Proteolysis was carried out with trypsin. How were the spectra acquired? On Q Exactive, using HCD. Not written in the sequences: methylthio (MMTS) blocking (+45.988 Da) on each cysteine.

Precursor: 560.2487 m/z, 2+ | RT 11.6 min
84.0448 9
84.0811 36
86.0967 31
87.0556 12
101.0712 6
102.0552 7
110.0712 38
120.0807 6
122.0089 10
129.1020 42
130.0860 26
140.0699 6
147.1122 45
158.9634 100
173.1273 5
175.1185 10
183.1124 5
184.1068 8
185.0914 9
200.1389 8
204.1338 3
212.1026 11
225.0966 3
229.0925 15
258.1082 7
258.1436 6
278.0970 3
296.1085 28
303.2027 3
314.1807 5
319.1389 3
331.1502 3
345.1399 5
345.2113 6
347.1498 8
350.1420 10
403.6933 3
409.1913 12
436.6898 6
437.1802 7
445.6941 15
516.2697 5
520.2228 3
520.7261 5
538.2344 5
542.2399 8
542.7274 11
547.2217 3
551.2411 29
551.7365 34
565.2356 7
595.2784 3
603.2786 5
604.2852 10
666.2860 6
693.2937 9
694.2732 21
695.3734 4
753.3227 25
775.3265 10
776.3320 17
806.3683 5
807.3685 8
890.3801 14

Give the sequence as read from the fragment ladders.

The precursor ion at m/z 560.2487 carries charge 2+, so its neutral mass is 1118.483 Da.

Take water plus a proton (19.018) as the start and read the y series from the C-terminus:
y1 147.1122: +128.0944 = K
y2 296.1085: +148.9963 = C(+45.99)
y3 409.1913: +113.0828 = L/I
y4 538.2344: +129.0431 = E
y5 666.2860: +128.0516 = Q
y6 753.3227: +87.0367 = S
y7 890.3801: +137.0574 = H
From the final y ion to the whole peptide (MH+): 229.11 = a gap that may be Q + T (this step gives no order)

So far the sequence reads <gap 229.11>HSQELCK, with masses in place of the unread parts. L stands for leucine or isoleucine, which have the same mass.

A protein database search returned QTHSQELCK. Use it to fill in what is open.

QT weighs 229.106, for the gap of 229.11.
Calculated mass 1118.485 Da; observed 1118.483 Da.

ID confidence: confident
Fragment annotation: 147.1122 (y1 +K); 296.1085 (y2 +C); 409.1913 (y3 +L); 538.2344 (y4 +E); 666.2860 (y5 +Q); 753.3227 (y6 +S); 890.3801 (y7 +H); 445.6941 (y7^2); 129.1020 (y1-18); 130.0860 (y1-17); 278.0970 (y2-18); 520.2228 (y4-18); 436.6898 (y7-18^2); 212.1026 (b2-18); 350.1420 (b3-17); 437.1802 (b4-17); 565.2356 (b5-17); 693.2937 (b6-18); 694.2732 (b6-17); 347.1498 (b6-18^2); 806.3683 (b7-18); 403.6933 (b7-18^2); 101.0712 (a1); 551.2411 (parent-18^2); 551.7365 (parent-17^2); 225.0966 (HS internal); 258.1082 (QE internal); 345.1399 (SQE internal); 84.0448 (immonium E-18); 84.0811 (immonium K-17); 86.0967 (immonium L/I); 102.0552 (immonium E); 110.0712 (immonium H)